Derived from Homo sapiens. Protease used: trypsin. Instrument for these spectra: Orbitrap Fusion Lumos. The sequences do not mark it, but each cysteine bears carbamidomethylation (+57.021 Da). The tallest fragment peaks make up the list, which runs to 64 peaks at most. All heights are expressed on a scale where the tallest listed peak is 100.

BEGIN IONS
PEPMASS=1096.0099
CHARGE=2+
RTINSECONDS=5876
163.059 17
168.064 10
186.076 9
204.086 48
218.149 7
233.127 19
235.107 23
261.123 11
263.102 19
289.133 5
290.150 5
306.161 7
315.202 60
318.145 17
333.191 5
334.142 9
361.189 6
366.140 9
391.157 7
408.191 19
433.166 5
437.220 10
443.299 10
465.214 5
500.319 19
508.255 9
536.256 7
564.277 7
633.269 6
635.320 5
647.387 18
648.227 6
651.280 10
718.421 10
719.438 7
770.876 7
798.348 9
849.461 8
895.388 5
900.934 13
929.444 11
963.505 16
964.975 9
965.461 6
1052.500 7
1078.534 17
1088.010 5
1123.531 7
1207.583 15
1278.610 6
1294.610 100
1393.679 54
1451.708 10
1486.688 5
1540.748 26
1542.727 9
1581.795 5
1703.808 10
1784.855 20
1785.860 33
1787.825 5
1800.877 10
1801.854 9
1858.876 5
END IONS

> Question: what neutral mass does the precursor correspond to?
With 1.00728 as the proton mass, (m/z − 1.00728) × 2 = 2190.005 Da.

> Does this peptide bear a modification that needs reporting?
No, there is none to report.

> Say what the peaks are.
218.149 y2 +AK, 315.202 y3 +P, 443.299 y4 +K, 500.319 y5 +G, 647.387 y6 +F, 718.421 y7 +A, 849.461 y8 +M, 963.505 y9 +N, 1078.534 y10 +D, 1207.583 y11 +E, 1294.610 y12 +S, 1393.679 y13 +V, 1540.748 y14 +F, 770.876 y14^2, 1703.808 y15 +Y, 1800.877 y16 +P, 900.934 y16^2, 929.444 y17^2 +G, 964.975 y18^2 +A, 263.102 b2 +DF, 334.142 b3 +A, 391.157 b4 +G, 651.280 b6 +PY, 798.348 b7 +F, 633.269 b6-18, 235.107 a2, 233.127 int. PY-28, 261.123 int. PY, 318.145 int. GPY, 333.191 int. FGK, 408.191 int. PYF, 465.214 int. GPYF

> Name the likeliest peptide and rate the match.
DFAGPYFVSEDNMAFGKPAK
Match confidence: almost certain, 99%

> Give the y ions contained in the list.
y2, y3, y4, y5, y6, y7, y8, y9, y10, y11, y12, y13, y14, y15, y16, y17 and y18.